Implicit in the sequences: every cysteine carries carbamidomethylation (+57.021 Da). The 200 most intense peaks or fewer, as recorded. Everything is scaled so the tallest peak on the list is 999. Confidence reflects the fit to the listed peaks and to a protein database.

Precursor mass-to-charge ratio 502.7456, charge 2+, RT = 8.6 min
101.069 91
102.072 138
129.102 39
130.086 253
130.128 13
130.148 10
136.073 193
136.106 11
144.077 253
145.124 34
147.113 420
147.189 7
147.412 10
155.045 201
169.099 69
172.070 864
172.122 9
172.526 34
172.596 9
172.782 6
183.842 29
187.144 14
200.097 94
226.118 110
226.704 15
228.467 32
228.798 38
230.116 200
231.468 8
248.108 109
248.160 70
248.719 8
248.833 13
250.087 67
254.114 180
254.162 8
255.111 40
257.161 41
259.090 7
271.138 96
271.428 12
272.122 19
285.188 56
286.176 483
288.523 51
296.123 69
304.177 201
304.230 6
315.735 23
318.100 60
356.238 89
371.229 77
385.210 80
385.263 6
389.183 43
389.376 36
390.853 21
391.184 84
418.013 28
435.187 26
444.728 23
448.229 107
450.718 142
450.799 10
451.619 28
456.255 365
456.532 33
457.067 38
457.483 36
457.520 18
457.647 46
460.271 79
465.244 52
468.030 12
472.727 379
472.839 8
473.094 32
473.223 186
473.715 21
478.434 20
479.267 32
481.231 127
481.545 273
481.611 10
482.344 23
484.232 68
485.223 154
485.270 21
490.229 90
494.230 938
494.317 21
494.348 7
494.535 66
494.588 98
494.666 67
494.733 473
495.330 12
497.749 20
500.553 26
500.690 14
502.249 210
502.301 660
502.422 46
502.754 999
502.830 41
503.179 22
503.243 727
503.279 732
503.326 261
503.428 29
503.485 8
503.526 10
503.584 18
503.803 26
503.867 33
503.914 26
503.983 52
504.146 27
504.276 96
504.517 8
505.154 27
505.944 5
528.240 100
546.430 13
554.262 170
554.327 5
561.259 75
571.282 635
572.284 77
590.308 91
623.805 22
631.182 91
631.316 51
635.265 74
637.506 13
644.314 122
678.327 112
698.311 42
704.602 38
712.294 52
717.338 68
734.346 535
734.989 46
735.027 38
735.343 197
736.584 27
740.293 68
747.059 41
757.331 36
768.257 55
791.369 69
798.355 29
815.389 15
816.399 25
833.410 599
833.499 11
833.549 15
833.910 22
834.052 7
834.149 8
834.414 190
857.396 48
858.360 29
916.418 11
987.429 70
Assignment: [Carbamyl]-QVYDAHTK
P(correct): 80%
Observed mass: 1003.477 Da
Explained peaks: 494.23 -> precursor-NH3^2+, 172.07 -> b1, 571.28 -> y5, 833.41 -> y7, 734.35 -> y6, 147.11 -> y1, 456.26 -> y4, 130.09 -> y1-NH3, 144.08 -> a1, 735.34 -> y6 isotope, 136.07 -> immonium Y, 254.11 -> b2-NH3, 554.26 -> y5-NH3, 271.14 -> b2, 101.07 -> immonium Q, 572.28 -> y5 isotope, 248.16 -> y2, 740.29 -> b6-NH3, 129.10 -> y1-H2O, 757.33 -> b6, 858.36 -> b7, 816.40 -> y7-NH3, 815.39 -> y7-H2O

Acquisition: Organism: Homo sapiens. Recorded for this sample: strain: HepaRG; material: differentiated HepaRG cells. Digested with trypsin. Data were collected on 6550 iFunnel Q-TOF LC/MS.